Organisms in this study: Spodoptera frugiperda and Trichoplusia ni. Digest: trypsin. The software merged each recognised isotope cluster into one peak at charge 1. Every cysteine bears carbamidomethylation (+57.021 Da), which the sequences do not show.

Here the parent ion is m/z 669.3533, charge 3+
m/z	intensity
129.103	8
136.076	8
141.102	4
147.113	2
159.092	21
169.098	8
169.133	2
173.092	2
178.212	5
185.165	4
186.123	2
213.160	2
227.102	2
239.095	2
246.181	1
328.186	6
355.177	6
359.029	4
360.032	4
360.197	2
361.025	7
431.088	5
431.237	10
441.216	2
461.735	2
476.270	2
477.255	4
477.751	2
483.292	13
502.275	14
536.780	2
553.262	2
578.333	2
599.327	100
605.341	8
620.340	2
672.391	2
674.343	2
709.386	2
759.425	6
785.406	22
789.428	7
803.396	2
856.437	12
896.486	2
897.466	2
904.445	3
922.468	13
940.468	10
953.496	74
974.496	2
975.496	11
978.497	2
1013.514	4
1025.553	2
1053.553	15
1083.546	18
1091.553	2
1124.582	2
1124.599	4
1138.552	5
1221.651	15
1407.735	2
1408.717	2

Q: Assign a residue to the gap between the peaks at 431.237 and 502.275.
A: The match is alanine (A): gap 71.038, residue mass 71.037.

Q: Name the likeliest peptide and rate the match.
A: TGKPVPEGSSLPAWPAAGAGR (prob. 99%)

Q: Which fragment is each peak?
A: y4 = 360.197; y5 = 431.237; y6 = 502.275; y7 = 599.327; y8 = 785.406; y9 = 856.437; y10 = 953.496; y10^2+ = 477.255; b5 = 483.292; b7 = 709.386; b10 = 940.468; b11 = 1053.553; b13 = 1221.651; b14 = 1407.735; y15-18 = 1408.717; y17-17^2+ = 803.396; b10-18 = 922.468; b10-18^2+ = 461.735; int(PA-28) = 141.102; int(PA) = 169.098; int(GK) = 186.123; int(PE) = 227.102; int(PAW) = 355.177; W immonium = 159.092

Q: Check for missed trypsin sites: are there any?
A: There are none.

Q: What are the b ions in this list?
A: b5, b7, b10, b11, b13 and b14.

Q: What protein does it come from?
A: Esterase FE4-like (LOC113492818, A0A7E5VDE7, Trichoplusia ni), residues 494 to 514.

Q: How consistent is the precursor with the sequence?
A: Error in ppm: 0.0 (calculated m/z 669.3533).